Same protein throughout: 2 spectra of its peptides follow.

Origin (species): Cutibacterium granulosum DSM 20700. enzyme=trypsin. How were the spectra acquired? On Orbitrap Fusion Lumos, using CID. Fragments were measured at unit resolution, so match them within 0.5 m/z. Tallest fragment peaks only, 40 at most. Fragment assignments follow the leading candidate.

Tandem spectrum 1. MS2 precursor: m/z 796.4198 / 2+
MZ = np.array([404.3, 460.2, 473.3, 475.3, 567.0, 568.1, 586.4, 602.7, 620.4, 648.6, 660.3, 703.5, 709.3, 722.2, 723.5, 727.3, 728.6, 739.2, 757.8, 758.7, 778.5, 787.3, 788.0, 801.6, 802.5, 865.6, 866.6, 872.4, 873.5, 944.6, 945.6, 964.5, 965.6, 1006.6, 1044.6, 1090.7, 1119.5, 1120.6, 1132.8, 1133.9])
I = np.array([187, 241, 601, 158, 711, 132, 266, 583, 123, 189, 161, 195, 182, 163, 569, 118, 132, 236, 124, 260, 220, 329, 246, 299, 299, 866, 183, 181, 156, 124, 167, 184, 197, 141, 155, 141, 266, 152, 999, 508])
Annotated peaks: 460.2 is b5, 473.3 is y4, 567.0 is y11 2+, 586.4 is y5, 602.7 is y12 2+, 703.5 is y14 2+, 709.3 is b8-H2O, 723.5 is y6, 727.3 is b8, 739.2 is y15 2+, 787.3 is precursor-H2O 2+, 865.6 is y8, 866.6 is y8 iso1, 964.5 is y9, 1006.6 is b11, 1119.5 is b12, 1120.6 is b12 iso1, 1132.8 is y11, 1133.9 is y11 iso1
Putative peptide: DASDAPAVAAHLGQLR, strong, 90%

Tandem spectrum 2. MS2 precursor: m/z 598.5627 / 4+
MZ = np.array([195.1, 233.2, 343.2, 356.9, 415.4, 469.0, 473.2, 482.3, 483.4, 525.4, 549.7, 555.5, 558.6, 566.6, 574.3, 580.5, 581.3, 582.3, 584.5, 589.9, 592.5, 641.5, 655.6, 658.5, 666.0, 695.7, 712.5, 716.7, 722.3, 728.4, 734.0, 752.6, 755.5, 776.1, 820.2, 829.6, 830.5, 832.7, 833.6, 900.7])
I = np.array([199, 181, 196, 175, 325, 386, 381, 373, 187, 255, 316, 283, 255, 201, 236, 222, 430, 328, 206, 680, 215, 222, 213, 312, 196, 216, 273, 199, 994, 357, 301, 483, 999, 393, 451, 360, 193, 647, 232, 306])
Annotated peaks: 415.4 is y7 2+, 469.0 is b12 3+, 482.3 is y4, 555.5 is y15 3+, 558.6 is y10 2+, 574.3 is b5-NH3, 580.5 is b10-H2O 2+, 655.6 is y17 3+, 658.5 is y12 2+, 722.3 is y19 3+, 728.4 is b6, 752.6 is y14 2+, 755.5 is y20 3+, 829.6 is y7, 832.7 is y15 2+, 900.7 is y8
Putative peptide: KVSIYHC[Carbamidomethyl]GMTVQSAPHLGHIR, very strong, 99%

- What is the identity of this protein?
  Cysteine--tRNA ligase (cysS, U1GFK1).

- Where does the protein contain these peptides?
  KVSIYHCGMTVQSAPHLGHIR (23-43), DASDAPAVAAHLGQLR (392-407).

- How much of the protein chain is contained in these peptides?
  Of the 486 residues in the protein, the peptides cover 37, or 8%.